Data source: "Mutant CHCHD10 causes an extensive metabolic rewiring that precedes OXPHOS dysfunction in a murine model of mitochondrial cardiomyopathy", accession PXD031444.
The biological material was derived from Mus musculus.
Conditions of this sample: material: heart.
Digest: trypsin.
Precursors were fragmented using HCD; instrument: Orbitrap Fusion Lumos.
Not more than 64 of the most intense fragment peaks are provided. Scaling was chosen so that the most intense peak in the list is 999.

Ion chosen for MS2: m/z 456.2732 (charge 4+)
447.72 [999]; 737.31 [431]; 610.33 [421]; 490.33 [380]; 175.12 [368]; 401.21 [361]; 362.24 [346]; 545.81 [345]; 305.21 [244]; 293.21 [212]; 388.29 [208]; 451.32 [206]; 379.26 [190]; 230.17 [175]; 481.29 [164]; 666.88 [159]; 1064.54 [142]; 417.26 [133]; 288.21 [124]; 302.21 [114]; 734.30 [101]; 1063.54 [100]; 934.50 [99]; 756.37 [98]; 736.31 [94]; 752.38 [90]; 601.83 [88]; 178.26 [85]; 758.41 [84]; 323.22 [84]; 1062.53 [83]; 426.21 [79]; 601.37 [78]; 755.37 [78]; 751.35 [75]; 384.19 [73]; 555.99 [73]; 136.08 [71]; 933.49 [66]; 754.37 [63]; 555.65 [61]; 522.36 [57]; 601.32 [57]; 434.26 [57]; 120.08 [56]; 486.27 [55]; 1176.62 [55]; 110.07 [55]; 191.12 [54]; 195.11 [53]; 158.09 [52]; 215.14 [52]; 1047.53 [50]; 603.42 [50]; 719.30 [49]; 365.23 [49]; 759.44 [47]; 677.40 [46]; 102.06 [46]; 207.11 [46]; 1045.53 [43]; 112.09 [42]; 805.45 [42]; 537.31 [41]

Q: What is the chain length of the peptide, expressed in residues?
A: The peptide is 10 residues long.

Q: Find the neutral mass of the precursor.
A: The calculation (m/z − 1.00728) × 4 returns 1821.064 Da.

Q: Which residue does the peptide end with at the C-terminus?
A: Arginine [R].

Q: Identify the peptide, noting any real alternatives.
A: GK(tmtpro)LEEQK(tmtpro)PER 99%

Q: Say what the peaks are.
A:
y1: 175.12
y3: 401.21
y4^2: 417.26
y5^2: 481.29
y6^2: 545.81
y7^2: 610.33
y8^2: 666.88
b2: 490.33
b3: 603.42
b3^2: 302.21
y1-NH3: 158.09
y3-NH3: 384.19
b3-H2O^2: 293.21
imm. E: 102.06
imm. R-NH3: 112.09
tag ion: 305.21

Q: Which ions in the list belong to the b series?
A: b2 and b3.

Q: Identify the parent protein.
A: Translationally-controlled tumor protein (Tpt1, P63028), residues 101 to 110.